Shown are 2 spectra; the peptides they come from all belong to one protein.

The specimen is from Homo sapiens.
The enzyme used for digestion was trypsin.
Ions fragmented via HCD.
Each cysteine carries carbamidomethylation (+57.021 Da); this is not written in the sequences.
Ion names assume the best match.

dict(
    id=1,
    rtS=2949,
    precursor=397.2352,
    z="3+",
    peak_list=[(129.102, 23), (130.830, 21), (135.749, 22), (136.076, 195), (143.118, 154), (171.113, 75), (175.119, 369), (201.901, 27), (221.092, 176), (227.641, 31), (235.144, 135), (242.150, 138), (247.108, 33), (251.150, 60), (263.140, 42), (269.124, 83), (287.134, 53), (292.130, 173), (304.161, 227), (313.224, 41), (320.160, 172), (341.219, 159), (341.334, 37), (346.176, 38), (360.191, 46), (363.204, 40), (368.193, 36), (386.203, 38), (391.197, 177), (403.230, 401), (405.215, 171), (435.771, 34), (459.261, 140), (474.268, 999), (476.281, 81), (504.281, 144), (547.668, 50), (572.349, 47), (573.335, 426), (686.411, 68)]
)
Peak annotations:
| m/z | ion |
|---|---|
| 175.119 | y1 |
| 304.161 | y2 |
| 403.230 | y3 |
| 474.268 | y4 |
| 573.335 | y5 |
| 686.411 | y6 |
| 435.771 | y8(2+) |
| 263.140 | b2 |
| 320.160 | b3 |
| 391.197 | b4 |
| 504.281 | b5 |
| 287.134 | y2-17 |
| 386.203 | y3-17 |
| 235.144 | a2 |
| 363.204 | a4 |
| 143.118 | int. VA-28 |
| 171.113 | int. VA |
| 221.092 | int. YG |
| 242.150 | int. GAI |
| 292.130 | int. YGA |
| 405.215 | int. YGAI |
| 136.076 | immonium Y |
First choice: VYGAILVAVER (confident, 99%)

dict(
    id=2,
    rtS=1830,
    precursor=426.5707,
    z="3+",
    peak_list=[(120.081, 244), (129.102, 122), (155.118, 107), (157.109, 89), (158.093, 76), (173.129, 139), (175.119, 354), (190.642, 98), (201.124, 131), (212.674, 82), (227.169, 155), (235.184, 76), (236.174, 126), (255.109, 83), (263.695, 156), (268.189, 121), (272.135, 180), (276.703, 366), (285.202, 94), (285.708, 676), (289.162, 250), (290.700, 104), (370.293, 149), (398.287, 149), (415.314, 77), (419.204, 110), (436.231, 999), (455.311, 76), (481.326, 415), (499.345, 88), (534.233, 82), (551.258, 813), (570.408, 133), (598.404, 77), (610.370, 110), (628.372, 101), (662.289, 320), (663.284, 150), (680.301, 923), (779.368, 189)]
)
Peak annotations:
| m/z | ion |
|---|---|
| 175.119 | y1 |
| 289.162 | y2 |
| 436.231 | y3 |
| 551.258 | y4 |
| 680.301 | y5 |
| 779.368 | y6 |
| 285.202 | b2 |
| 398.287 | b3 |
| 598.404 | b5 |
| 157.109 | y1-18 |
| 158.093 | y1-17 |
| 272.135 | y2-17 |
| 419.204 | y3-17 |
| 534.233 | y4-17 |
| 662.289 | y5-18 |
| 190.642 | b3-18(2+) |
| 481.326 | b4-18 |
| 290.700 | b5-18(2+) |
| 370.293 | a3 |
| 570.408 | a5 |
| 173.129 | int. TV-28 |
| 201.124 | int. TV |
| 120.081 | immonium F |
First choice: RKLTVEDFNR (confident, 99%)

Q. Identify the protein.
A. TAF6-like RNA polymerase II p300/CBP-associated factor-associated factor 65 kDa subunit 6L (TAF6L, Q9Y6J9).

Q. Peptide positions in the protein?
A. RKLTVEDFNR (61-70), VYGAILVAVER (358-368).

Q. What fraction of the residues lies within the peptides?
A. 3% of the sequence (21 out of 622 residues).